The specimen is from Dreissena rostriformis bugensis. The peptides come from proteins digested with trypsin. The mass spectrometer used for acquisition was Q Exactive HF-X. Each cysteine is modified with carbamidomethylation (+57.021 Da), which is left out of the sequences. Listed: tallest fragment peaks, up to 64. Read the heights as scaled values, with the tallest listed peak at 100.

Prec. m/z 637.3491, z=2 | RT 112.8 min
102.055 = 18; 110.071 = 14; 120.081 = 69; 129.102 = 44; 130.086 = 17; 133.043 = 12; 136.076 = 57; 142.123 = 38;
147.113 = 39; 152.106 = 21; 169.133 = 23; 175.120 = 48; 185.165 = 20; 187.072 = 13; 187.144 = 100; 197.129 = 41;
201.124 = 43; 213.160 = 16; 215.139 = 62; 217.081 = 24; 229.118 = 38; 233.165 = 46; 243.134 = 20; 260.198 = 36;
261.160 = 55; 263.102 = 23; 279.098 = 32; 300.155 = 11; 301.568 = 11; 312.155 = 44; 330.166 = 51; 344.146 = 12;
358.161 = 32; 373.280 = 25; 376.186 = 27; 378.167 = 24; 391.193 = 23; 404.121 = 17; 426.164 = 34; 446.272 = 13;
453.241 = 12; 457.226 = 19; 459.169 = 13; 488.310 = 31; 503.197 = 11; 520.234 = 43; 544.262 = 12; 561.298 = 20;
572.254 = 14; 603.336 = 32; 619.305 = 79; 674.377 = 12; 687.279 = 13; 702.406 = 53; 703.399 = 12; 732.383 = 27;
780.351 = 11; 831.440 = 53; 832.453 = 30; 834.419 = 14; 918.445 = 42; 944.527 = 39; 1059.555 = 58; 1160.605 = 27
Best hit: LTDLEVDDILK (confidence 0.99)
Mods: none | Chemical formula: C56H96N12O21 | Share of listed intensity explained: 43% | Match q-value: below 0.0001
What each peak is: 147.113 y1, 260.198 y2, 373.280 y3, 488.310 y4, 603.336 y5, 702.406 y6, 831.440 y7, 944.527 y8, 1059.555 y9, 1160.605 y10, 215.139 b2, 330.166 b3, 129.102 y1-H2O, 130.086 y1-NH3, 197.129 b2-H2O, 312.155 b3-H2O, 187.144 a2, 344.146 internal EVD, 358.161 internal DLE, 457.226 internal DLEV, 459.169 internal EVDD, 102.055 imm. E